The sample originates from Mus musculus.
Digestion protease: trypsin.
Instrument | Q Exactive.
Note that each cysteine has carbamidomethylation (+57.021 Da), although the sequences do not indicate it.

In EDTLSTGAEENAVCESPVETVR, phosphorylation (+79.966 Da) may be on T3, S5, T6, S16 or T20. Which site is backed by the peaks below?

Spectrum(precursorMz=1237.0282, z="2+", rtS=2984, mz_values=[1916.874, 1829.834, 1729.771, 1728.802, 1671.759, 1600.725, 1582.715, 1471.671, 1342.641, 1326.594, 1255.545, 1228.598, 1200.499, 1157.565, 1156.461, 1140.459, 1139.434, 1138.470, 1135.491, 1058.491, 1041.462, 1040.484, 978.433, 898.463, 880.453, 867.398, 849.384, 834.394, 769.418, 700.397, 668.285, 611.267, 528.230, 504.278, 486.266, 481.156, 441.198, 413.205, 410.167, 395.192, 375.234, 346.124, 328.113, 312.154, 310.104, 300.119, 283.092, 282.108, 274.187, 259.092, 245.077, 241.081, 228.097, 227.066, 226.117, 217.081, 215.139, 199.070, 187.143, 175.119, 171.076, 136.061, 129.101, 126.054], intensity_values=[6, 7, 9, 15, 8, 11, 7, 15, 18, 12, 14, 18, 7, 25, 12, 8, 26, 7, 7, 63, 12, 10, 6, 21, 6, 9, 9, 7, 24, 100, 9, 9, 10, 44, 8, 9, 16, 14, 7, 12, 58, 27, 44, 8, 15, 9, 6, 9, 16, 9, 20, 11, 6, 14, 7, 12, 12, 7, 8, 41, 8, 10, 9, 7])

It is on S16, making the peptide EDTLSTGAEENAVCES[+79.9663]PVETVR. On the basis of y(3) at 375.234, y(4) at 504.278 and y(6) at 700.397, the site that fits is S16, not T20. When tested against y(7) at 867.398, y(9) at 1156.461 and y(10) at 1255.545, the placement at S16 holds and the placement at T6 does not. The ions y(7) at 867.398, y(9) at 1156.461 and y(10) at 1255.545 fit S16 and not S5.

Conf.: secure
Fragment matches: 175.12: y(1), 274.19: y(2), 375.23: y(3), 504.28: y(4), 700.40: y(6), 867.40: y(7), 1156.46: y(9), 1255.55: y(10), 245.08: b(2), 346.12: b(3), 486.27: y(4)-H2O, 769.42: y(7)-H3PO4, 849.38: y(7)-H2O, 898.46: y(8)-H3PO4, 978.43: y(8)-H2O, 1058.49: y(9)-H3PO4, 1138.47: y(9)-H2O, 1139.43: y(9)-NH3, 1157.57: y(10)-H3PO4, 1228.60: y(11)-H3PO4, 1342.64: y(12)-H3PO4, 1471.67: y(13)-H3PO4, 1600.73: y(14)-H3PO4, 1671.76: y(15)-H3PO4, 1728.80: y(16)-H3PO4, 1829.83: y(17)-H3PO4, 1916.87: y(18)-H3PO4, 227.07: b(2)-H2O, 328.11: b(3)-H2O, 441.20: b(4)-H2O, 528.23: b(5)-H2O, 1200.50: b(12)-H2O, 217.08: a(2), 187.14: internal TL-CO, 215.14: internal TL, 241.08: internal EE-H2O, 259.09: internal EE